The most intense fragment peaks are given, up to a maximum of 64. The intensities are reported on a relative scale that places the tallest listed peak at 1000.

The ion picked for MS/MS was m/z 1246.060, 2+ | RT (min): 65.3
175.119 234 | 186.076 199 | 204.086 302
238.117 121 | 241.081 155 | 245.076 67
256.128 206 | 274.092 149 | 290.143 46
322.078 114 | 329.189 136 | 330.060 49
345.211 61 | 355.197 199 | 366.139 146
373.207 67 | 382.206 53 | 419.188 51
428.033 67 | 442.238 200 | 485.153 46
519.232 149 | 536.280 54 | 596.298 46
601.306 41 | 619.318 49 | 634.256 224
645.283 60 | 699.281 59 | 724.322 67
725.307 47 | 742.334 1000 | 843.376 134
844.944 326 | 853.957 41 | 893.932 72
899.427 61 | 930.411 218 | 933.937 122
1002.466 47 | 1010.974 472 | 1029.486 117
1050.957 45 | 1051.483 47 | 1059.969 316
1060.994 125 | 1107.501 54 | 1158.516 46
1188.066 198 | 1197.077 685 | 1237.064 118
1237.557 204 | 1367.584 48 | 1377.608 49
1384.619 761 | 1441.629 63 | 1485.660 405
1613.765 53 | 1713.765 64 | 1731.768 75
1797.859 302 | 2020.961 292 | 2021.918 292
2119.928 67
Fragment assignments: 175.12 -> y1; 245.08 -> int(ED); 256.13 -> b3-H2O; 290.14 -> y2; 322.08 -> int(PGS(ph)); 345.21 -> a4; 355.20 -> b4-H2O; 373.21 -> b4; 419.19 -> y3; 596.30 -> b7-H3PO4; 634.26 -> int(PGS(ph)PSK); 645.28 -> y5; 724.32 -> y6-H2O; 725.31 -> y6-NH3; 742.33 -> y6; 843.38 -> y7; 899.43 -> y16^2; 930.41 -> y8; 933.94 -> y17-H3PO4^2; 1010.97 -> y19-H3PO4^2; 1029.49 -> y9; 1050.96 -> y19-H2O^2; 1059.97 -> y19^2; 1107.50 -> b11; 1158.52 -> y10; 1197.08 -> parent-H3PO4^2; 1237.06 -> parent-H2O^2; 1237.56 -> parent-NH3^2; 1367.58 -> y12-NH3; 1384.62 -> y12; 1485.66 -> y13; 1613.77 -> y14; 1731.77 -> b17-H2O; 1797.86 -> y16; 2020.96 -> y19-H3PO4
Candidate: ATTVPGS(ph)PSKTPEEVSTPPEEDR
Assignment confidence: secure, 99%
Theoretical neutral mass: 2490.1163 Da | Share of listed intensity explained: 68% | Bond coverage: 14 of 22 | Order taken from the database: A1-V4, P5-S7, P8-S9, P12-E13, P19-E20

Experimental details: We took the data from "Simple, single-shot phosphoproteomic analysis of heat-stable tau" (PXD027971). Species listed for the study: Macaca mulatta and Rattus norvegicus. Sample conditions: material: dorsolateral prefrontal cortex; time: 28.6 years of age; age group: aged; extract: heat-stable fraction, TiO2 phosphopeptide enrichment. Protease: trypsin. Spectra were acquired on Q Exactive.